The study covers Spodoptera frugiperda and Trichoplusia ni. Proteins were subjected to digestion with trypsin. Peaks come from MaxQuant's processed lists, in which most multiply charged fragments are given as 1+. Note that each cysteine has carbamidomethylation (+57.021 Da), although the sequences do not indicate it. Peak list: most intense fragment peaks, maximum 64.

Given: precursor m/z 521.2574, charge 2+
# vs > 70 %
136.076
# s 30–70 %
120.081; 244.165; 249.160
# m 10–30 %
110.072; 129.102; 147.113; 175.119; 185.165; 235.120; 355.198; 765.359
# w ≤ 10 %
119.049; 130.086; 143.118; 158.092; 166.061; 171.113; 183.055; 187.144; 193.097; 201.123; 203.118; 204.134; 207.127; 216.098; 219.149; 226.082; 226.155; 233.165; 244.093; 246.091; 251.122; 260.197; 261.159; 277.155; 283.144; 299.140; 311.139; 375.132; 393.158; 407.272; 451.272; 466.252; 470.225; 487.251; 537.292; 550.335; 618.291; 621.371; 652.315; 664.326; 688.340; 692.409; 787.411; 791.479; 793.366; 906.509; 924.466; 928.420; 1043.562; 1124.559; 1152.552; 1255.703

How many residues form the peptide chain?
The peptide is 8 residues long.

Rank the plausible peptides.
IYFMNEPK
Certainty: firm, 99%

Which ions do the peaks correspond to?
F immonium at 120.081; y1-H2O at 129.102; y1-NH3 at 130.086; Y immonium at 136.076; y1 at 147.113; int NE-CO at 216.098; int NE-H2O at 226.082; y2-H2O at 226.155; int NE at 244.093; y2 at 244.165; int MN at 246.091; a2 at 249.160; b2 at 277.155; int YF-CO at 283.144; int YF at 311.139; y3-H2O at 355.198; int MNE at 375.132; int FMN at 393.158; y4-NH3 at 470.225; y4 at 487.251; y5 at 618.291; y6 at 765.359; y7 at 928.420

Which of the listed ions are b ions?
b2.

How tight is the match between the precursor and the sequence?
Theoretical m/z = 521.2573, thus error = +0.1 ppm.

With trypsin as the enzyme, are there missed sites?
No.